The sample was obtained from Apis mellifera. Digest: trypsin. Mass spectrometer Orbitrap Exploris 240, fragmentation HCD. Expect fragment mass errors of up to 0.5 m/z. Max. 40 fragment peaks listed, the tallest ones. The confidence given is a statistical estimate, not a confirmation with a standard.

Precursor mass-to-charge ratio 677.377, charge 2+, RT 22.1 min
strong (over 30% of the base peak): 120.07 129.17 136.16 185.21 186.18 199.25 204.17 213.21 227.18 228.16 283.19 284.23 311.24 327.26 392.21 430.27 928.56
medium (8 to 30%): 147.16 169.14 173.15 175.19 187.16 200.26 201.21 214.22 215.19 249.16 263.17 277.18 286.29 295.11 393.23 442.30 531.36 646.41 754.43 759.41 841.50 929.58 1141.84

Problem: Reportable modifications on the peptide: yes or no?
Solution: Negative.

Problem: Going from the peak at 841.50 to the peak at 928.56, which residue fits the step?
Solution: Observed difference: 87.06. Matching residue: serine (S). Residue mass: 87.03.

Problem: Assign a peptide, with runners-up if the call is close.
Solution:
1) VINVSSPNTPGLR, 0.99

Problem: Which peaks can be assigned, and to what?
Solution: 175.19 y1; 442.30 y4; 754.43 y7; 841.50 y8; 928.56 y9; 1141.84 y11; 213.21 b2; 327.26 b3; 185.21 a2; 929.58 y9 isotope

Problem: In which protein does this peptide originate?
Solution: Dihydroorotate dehydrogenase (quinone), mitochondrial (LOC100577081, A0A7M7G9N5), residues 205 to 217.

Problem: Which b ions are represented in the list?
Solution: b2 and b3.